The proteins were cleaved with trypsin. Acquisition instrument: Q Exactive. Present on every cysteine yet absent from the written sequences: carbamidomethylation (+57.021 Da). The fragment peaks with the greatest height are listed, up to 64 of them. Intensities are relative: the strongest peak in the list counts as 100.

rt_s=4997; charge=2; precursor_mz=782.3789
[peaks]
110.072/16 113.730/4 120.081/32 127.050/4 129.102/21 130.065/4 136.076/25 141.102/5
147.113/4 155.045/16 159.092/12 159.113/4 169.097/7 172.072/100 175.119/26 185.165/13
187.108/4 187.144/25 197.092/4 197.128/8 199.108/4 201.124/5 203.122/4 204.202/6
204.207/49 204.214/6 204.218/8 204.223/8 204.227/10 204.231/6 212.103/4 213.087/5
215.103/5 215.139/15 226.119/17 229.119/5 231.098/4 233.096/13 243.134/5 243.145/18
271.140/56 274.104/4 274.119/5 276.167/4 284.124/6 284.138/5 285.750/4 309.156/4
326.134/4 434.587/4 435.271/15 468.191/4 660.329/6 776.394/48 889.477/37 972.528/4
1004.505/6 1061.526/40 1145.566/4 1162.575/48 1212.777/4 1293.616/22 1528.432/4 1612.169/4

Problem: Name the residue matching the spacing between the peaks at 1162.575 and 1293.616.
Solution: Subtraction gives 131.041, which matches the residue mass of methionine (M) (131.040).

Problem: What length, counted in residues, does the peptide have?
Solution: A total of 14 residues.

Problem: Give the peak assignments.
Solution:
175.12,y1
435.27,y3
776.39,y6
889.48,y7
1004.51,y8
1061.53,y9
1162.58,y10
1293.62,y11
172.07,b2
271.14,b3
155.05,b2-17
243.15,a3
201.12,int(DL-28)
229.12,int(DL)
233.10,int(MT)
274.10,int(TGD)
120.08,immonium F

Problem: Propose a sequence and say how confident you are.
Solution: GNVMTGDLPEDFLR
Certainty: very high

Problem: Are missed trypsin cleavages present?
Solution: There are none.

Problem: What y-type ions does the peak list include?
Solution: y1, y3, y6, y7, y8, y9, y10 and y11.

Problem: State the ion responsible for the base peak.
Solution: m/z 172.072 is identified as b2, representing the first 2 residues (GN), charge 1+.

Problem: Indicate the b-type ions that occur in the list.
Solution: b2 and b3.